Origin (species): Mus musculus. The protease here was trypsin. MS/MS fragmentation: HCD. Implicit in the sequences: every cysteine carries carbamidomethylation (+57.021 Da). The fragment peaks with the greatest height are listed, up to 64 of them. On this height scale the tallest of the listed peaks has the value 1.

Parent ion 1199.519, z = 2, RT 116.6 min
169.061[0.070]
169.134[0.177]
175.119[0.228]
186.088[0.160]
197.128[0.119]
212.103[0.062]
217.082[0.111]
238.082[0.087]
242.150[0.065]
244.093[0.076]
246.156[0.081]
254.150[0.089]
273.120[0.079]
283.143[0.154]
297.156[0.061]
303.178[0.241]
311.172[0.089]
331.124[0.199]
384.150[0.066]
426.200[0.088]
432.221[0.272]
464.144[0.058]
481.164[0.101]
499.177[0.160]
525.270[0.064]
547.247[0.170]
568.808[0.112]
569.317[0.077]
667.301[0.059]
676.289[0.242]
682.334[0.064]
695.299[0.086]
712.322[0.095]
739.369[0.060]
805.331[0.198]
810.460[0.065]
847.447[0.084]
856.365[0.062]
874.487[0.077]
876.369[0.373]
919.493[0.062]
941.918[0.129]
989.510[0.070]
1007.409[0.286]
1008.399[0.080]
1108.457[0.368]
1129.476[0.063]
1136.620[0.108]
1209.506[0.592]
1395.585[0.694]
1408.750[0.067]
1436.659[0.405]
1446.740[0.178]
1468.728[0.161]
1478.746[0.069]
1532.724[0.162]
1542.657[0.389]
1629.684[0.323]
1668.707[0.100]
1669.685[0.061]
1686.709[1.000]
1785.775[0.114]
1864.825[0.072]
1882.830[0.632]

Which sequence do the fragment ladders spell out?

With a charge of 2+, the precursor at m/z 1199.519 amounts to 2397.023 Da as a neutral molecule.

y series read C-terminus first; origin at water plus a proton (19.018):
y1 175.119: +156.101 = R
y2 303.178: +128.059 = Q
y3 432.221: +129.043 = E
y4 547.247: +115.026 = D
y5 676.289: +129.042 = E
y6 805.331: +129.042 = E
y7 876.369: +71.038 = A
y8 1007.409: +131.040 = M
y9 1108.457: +101.048 = T
y10 1209.506: +101.049 = T
y11 1395.585: +186.079 = W
y12 1542.657: +147.072 = F
y13 1629.684: +87.027 = S
y14 1686.709: +57.025 = G
y15 1785.775: +99.066 = V
y16 1882.830: +97.055 = P
Intact peptide (MH+) less the final y ion: 515.20 = a gap, left open

b series, reading in from the N-terminus, initial value a proton (1.007):
b2 186.088: +185.081 = possibly A + N, or G + Q
b3 273.120: +87.032 = S
b? 712.322: +439.202 = a gap, left open

b 273.120 plus y 1882.830 differs from the neutral mass plus two protons by 243.09 = possibly D + Q, or E + N, or G + W

The steps fix [gap 185.081]S[gap 243.09]PVGSFWTTMAEEDEQR, where a mass stands for residues that they leave open.

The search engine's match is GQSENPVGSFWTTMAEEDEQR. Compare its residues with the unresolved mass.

185.081 Da is GQ, whose residues add up to 185.080.
243.09 Da is EN, whose residues add up to 243.086.
Peptide mass: 2397.018 Da (calculated).

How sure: very strong, 99%
Matched peaks: 1686.71 y14+ | 1395.59 y11+ | 1882.83 y16+ | 1209.51 y10+ | 1542.66 y12+ | 876.37 y7+ | 1108.46 y9+ | 1629.68 y13+ | 1007.41 y8+ | 432.22 y3+ | 676.29 y5+ | 303.18 y2+ | 175.12 y1+ | 331.12 internal SEN | 805.33 y6+ | 169.13 internal PV-CO | 547.25 y4+ | 186.09 b2+ | 499.18 b5-NH3+ | 941.92 y16++ | 197.13 internal PV | 1785.78 y15+ | 217.08 internal SE | 1668.71 y14-H2O+ | 712.32 b7+ | 254.15 internal PVG | 311.17 internal NPV | 695.30 b7-NH3+ | 273.12 b3+ | 244.09 internal EN | 1864.83 y16-H2O+ | 169.06 b2-NH3+ | 384.15 b4-H2O+ | 212.10 internal NP | 1669.69 y14-NH3+